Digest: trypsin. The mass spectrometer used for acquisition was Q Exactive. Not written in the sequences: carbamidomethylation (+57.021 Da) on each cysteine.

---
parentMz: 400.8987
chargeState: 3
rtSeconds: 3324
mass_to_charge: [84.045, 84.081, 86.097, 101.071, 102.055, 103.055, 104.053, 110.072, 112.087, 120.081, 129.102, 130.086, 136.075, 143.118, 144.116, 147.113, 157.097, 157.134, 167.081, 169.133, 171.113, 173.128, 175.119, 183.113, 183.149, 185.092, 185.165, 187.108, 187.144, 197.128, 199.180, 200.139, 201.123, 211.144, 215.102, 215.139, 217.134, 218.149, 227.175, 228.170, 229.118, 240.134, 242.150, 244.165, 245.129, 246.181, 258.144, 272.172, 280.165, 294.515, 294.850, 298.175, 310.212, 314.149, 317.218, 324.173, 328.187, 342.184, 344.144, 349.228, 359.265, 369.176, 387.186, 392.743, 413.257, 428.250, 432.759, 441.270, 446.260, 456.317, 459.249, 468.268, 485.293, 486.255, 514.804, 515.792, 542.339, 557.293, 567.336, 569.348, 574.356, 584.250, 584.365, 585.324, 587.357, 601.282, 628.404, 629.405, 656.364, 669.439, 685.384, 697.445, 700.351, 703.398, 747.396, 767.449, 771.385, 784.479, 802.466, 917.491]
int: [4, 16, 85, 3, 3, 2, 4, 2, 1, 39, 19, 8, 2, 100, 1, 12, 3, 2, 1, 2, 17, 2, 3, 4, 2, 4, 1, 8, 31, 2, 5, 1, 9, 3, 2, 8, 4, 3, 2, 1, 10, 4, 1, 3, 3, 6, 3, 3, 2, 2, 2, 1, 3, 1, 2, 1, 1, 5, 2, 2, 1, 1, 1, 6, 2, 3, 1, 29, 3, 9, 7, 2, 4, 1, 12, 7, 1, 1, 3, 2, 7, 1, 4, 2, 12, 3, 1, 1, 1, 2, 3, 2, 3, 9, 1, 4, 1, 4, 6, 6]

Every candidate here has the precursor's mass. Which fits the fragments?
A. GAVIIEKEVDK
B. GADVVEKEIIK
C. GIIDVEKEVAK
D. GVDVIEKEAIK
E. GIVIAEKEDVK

Select C (GIIDVEKEVAK). Compare the matched b and y ions: 2 for A, 2 for B, 11 for C, 2 for D and 5 for E.

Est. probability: 99%
Annotation: 143.118 (a2), 86.097 (immonium L/I), 441.270 (internal IIDV), 129.102 (y1-H2O), 171.113 (b2), 84.081 (immonium K-NH3), 147.113 (y1), 229.118 (internal ID), 201.123 (y2-NH3), 703.398 (y6), 130.086 (y1-NH3), 187.108 (internal DV-CO), 515.792 (y9++), 574.356 (y5), 459.249 (y8++), 802.466 (y7), 917.491 (y8), 199.180 (internal II-CO), 84.045 (immonium E-H2O), 240.134 (internal EK-H2O), 428.250 (y4-H2O), 102.055 (immonium E), 218.149 (y2), 685.384 (y6-H2O), 446.260 (y4), 258.144 (internal EK), 227.175 (internal II), 215.102 (internal DV), 344.144 (internal DVE), 317.218 (y3), 369.176 (internal EKE-H2O), 200.139 (y2-H2O), 387.186 (internal EKE), 486.255 (internal VEKE), 328.187 (internal IDV)